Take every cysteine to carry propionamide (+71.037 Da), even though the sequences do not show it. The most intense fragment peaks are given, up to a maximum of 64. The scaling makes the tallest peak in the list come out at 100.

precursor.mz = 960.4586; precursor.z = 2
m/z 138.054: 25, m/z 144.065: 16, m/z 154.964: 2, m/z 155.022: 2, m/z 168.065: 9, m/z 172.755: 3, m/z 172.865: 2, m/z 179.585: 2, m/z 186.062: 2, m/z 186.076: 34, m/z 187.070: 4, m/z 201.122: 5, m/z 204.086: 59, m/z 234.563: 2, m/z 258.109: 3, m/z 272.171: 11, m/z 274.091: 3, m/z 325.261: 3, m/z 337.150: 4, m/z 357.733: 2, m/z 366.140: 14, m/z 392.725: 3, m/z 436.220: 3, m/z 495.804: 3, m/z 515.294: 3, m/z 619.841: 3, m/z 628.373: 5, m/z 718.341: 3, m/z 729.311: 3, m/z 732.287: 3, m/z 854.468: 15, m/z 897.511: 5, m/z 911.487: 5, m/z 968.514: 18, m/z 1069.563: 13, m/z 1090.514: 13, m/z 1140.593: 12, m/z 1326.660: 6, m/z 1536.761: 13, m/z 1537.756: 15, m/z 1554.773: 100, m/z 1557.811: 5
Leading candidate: EVGEATGGPELSGVPR with O-linked sugar of composition HexNAc1Hex1 (+365.132 Da) (unlocalised)
How sure: 90%
Alternatives: none in contention
Ions assigned: 272.171: y2, 515.294: y5, 628.373: y6, 854.468: y8, 911.487: y9, 968.514: y10, 1069.563: y11, 1140.593: y12, 1326.660: y14, 201.122: a2, 138.054: ox HexNAc fragment, 144.065: ox HexNAc fragment, 168.065: ox HexNAc-2H2O, 186.076: ox HexNAc-H2O, 204.086: ox HexNAc, 366.140: ox HexHexNAc, 1554.773: Y0, 187.070: int. GE, 258.109: int. GEA

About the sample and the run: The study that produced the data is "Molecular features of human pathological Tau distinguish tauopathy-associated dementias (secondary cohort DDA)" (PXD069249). In terms of species, the sample is from Homo sapiens. Conditions of this sample: material: brain tissue, Brodmann area 39; extract: sarkosyl-insoluble fraction; clinical group: corticobasal degeneration. The digestion used trypsin. Run on Q Exactive HF, fragmented with HCD.